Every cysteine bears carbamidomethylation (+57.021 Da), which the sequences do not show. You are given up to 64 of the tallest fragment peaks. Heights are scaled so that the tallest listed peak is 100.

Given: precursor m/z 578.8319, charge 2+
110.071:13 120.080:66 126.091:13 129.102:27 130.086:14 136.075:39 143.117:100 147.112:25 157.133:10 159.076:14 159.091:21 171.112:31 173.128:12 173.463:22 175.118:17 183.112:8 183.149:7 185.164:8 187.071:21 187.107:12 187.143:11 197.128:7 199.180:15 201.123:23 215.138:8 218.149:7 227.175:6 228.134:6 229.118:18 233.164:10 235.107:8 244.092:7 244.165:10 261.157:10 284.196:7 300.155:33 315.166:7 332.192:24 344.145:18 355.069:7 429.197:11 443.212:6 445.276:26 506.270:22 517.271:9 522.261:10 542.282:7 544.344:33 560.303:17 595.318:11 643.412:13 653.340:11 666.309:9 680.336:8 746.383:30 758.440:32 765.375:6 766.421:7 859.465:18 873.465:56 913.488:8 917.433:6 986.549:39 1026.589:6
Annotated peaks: 147.112 [y1] | 218.149 [y2] | 332.192 [y3] | 445.276 [y4] | 544.344 [y5] | 643.412 [y6] | 758.440 [y7] | 873.465 [y8] | 986.549 [y9] | 171.112 [b2] | 284.196 [b3] | 129.102 [y1-H2O] | 130.086 [y1-NH3] | 201.123 [y2-NH3] | 315.166 [y3-NH3] | 143.117 [a2] | 344.145 [int(LDD)] | 429.197 [int(DDVV)] | 443.212 [int(LDDV)]
ID: GILDDVVINAK
Match probability: 99%
Alternatives: none found
Elemental formula: C51H89N13O17
Calculated monoisotopic mass: 1155.6499 Da
Looks chimeric with: DALLWAVENK [z=2] - 187.071 [b2] | 261.157 [y2] | 300.155 [b3] | 560.303 [y5] | 746.383 [y6] | 859.465 [y7]

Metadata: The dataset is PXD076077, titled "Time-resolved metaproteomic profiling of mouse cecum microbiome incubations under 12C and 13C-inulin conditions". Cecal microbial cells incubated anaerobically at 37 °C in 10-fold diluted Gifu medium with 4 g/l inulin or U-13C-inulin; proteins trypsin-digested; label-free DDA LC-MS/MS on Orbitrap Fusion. Protein digestion was performed with trypsin. Acquisition details: instrument Orbitrap Fusion, fragmentation HCD.